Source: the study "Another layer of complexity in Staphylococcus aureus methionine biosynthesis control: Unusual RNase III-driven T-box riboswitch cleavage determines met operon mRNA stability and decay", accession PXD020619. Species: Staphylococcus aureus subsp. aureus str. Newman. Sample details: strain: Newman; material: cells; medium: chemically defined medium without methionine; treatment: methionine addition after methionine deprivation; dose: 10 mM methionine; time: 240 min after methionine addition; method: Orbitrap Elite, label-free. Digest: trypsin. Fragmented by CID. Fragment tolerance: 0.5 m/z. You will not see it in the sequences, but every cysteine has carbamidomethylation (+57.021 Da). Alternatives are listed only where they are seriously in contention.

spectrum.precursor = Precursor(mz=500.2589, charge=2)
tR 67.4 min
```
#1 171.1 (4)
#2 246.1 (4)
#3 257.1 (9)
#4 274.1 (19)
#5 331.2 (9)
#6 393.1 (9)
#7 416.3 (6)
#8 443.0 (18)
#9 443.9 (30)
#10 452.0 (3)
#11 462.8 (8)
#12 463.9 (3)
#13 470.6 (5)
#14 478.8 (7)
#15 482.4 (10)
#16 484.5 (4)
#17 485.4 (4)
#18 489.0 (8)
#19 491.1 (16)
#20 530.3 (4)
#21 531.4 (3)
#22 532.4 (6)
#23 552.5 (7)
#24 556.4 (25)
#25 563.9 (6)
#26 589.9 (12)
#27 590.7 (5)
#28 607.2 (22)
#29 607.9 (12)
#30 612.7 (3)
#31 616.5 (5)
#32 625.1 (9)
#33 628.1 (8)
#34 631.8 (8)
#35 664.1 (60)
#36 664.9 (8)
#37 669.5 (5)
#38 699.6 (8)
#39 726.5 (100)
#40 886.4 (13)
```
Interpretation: ICGLYAFR
Certainty: confident
Elemental formula: C46H70N12O11S | Monoisotopic mass: 998.5008 Da | Precursor error: +2.5 ppm | Intensity explained: 51% | Bond coverage: 5 of 7 | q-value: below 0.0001 | Organism: Staphylococcus aureus | Order not shown by the fragments: A6-R8
Fragment annotation:
y(3) +AFR	393.1
y(4) +Y	556.4
y(5) +L	669.5
y(6) +G	726.5
y(7) +C	886.4
y(7)^2	443.9
b(2) +IC	274.1
b(3) +G	331.2
b(5) +LY	607.2
a(2)	246.1
a(4)	416.3
parent-H2O^2	491.1